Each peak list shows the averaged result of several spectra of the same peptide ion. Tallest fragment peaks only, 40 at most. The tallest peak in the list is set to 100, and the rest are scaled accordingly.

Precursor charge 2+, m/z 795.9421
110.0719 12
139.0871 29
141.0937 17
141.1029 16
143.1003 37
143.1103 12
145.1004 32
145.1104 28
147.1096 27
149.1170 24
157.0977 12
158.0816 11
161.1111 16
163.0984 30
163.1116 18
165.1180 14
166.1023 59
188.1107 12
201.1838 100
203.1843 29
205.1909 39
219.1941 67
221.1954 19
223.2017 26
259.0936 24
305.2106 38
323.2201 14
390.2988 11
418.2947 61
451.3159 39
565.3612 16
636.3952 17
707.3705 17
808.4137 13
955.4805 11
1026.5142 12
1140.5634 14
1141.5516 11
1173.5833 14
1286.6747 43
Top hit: [iTRAQ8plex]-LC[Carbamidomethyl]ETFANK[iTRAQ8plex] (0.99)
Mods: an iTRAQ 8-plex tag on the N-terminus, carbamidomethylation on C2 and an iTRAQ 8-plex tag on K8
Elemental formula: C56[13C]14H115N17[15N]2O20S
Matched intensity: 26%
Bonds covered: 6 of 7
Protein match: Quinoprotein glucose dehydrogenase (gcd, P15877)
Location: 309-316
Organism: Escherichia coli
Order taken from the database: C2-E3
Interpreted peaks:
305.2106 intact tag
390.2988 a1
418.2947 b1
451.3159 y1
565.3612 y2
636.3952 y3
707.3705 b3
808.4137 b4
955.4805 b5
1026.5142 b6
1140.5634 b7
1141.5516 b7 M+1
1173.5833 y7

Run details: The sample analysed here came from Escherichia coli. The fragments were produced by HCD.